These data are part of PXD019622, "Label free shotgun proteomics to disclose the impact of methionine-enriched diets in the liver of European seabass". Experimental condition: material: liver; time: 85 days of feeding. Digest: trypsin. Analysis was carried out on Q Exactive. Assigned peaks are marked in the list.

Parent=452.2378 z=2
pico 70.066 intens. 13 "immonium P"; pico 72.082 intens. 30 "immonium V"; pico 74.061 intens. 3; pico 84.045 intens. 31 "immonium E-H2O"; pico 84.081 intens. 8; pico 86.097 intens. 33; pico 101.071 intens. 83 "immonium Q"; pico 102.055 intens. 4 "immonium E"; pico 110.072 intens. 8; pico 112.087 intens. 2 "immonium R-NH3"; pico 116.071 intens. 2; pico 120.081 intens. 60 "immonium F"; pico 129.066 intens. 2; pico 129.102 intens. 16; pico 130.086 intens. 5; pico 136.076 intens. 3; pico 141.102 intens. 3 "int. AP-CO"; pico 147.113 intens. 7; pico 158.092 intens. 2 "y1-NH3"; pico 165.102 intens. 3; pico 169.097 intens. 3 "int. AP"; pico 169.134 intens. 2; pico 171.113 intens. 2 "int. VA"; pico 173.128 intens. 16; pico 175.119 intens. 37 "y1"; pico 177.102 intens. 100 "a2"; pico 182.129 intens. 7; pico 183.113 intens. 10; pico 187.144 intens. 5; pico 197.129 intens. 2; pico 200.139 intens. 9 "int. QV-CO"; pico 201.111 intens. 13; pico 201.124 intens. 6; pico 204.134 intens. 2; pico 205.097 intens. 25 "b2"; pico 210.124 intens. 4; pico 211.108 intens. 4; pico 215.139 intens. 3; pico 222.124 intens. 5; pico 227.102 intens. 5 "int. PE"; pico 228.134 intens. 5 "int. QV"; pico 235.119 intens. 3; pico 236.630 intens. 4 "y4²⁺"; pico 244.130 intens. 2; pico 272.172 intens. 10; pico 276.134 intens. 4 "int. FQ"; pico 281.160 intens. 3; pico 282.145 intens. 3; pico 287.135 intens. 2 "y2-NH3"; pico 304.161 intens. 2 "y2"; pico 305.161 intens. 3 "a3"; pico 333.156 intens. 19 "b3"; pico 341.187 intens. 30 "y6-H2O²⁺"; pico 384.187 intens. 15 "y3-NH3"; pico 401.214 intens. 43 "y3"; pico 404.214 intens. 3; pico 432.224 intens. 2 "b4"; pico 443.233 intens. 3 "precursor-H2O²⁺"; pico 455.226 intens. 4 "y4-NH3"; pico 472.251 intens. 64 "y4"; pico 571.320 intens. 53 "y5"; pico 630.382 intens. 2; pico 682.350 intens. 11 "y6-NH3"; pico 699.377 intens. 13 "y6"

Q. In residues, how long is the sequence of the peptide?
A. The peptide has 8 residues.

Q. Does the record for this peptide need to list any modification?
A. None.

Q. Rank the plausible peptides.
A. GFQVAPER [almost certain]

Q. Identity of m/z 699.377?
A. Ion y6 is the peak at m/z 699.377: the last 6 residues (QVAPER), charge 1+.

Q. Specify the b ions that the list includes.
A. b2, b3 and b4.